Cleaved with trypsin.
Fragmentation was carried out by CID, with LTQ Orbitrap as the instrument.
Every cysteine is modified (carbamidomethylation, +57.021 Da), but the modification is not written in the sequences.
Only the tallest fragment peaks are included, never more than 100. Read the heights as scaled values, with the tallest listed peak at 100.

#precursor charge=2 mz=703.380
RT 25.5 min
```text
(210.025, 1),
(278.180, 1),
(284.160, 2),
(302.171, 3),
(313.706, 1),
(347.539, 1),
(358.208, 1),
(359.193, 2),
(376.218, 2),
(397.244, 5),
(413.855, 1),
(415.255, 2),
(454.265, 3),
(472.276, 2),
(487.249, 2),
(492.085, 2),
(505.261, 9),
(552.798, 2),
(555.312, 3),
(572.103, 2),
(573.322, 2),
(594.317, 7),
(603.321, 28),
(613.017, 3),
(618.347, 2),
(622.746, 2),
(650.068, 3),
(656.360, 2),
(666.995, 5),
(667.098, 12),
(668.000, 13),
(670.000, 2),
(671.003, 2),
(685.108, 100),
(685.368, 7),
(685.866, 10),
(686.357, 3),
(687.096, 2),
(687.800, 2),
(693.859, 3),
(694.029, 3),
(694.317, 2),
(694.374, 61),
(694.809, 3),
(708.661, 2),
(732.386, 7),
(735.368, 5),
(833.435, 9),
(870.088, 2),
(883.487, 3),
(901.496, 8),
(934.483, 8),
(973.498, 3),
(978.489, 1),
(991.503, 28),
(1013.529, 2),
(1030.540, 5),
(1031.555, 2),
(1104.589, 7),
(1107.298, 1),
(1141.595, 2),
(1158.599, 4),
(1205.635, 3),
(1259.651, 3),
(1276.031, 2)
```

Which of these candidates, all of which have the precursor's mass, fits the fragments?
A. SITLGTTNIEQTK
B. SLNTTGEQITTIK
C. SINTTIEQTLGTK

Candidate A: SITLGTTNIEQTK.

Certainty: confident, 99%
Labelled peaks:
b3-H2O 284.16
b3 302.17
y3-H2O 358.21
y3-NH3 359.19
y3 376.22
b4-H2O 397.24
b4 415.26
b5-H2O 454.27
b5 472.28
y4-H2O 487.25
y4 505.26
y10²⁺ 552.80
b6-H2O 555.31
b6 573.32
y11-H2O²⁺ 594.32
y11²⁺ 603.32
y5 618.35
b7-H2O 656.36
parent-H2O²⁺ 694.37
y6 732.39
y7 833.44
b9-H2O 883.49
b9 901.50
y8 934.48
y9-H2O 973.50
y9 991.50
b10 1030.54
y10 1104.59
b11 1158.60
y11 1205.64
b12 1259.65